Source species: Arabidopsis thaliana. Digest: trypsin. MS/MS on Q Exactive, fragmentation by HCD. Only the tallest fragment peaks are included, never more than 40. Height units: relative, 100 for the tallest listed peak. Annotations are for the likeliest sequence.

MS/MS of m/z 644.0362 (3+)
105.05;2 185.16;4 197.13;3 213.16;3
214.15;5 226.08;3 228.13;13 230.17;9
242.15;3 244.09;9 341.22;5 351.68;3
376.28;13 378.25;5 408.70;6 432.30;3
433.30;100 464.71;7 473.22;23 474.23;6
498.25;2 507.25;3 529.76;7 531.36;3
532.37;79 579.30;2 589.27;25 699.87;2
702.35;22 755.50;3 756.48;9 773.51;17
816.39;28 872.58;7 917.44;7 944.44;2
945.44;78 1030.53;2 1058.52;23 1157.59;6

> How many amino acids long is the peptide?
13 residues long.

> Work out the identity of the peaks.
[(185.16, "internal-IV-CO"), (213.16, "internal-IV"), (214.15, "internal-QL-CO"), (226.08, "internal-NE-H2O"), (228.13, "internal-LN"), (230.17, "intact tag"), (242.15, "internal-QL"), (244.09, "internal-NE"), (341.22, "internal-IVQ"), (376.28, "y1"), (433.30, "y2"), (532.37, "y3"), (589.27, "b3"), (702.35, "b4"), (756.48, "y5-NH3"), (773.51, "y5"), (816.39, "b5"), (872.58, "y6"), (917.44, "a6"), (945.44, "b6"), (1030.53, "a7"), (1058.52, "b7"), (1157.59, "b8")]

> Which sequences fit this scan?
* [TMT6plex]-EDDLNEIVQLVGK[TMT6plex] (confidence 99%)

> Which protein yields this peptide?
V-type proton ATPase catalytic subunit A (VHA-A, O23654), residues 489 to 501 (other genes whose proteins hold it: 1).

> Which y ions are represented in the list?
y1, y2, y3, y5 and y6.

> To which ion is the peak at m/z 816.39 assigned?
The signal at m/z 816.39 corresponds to b5, namely the first 5 residues (EDDLN), charge 1+.

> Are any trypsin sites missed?
None present.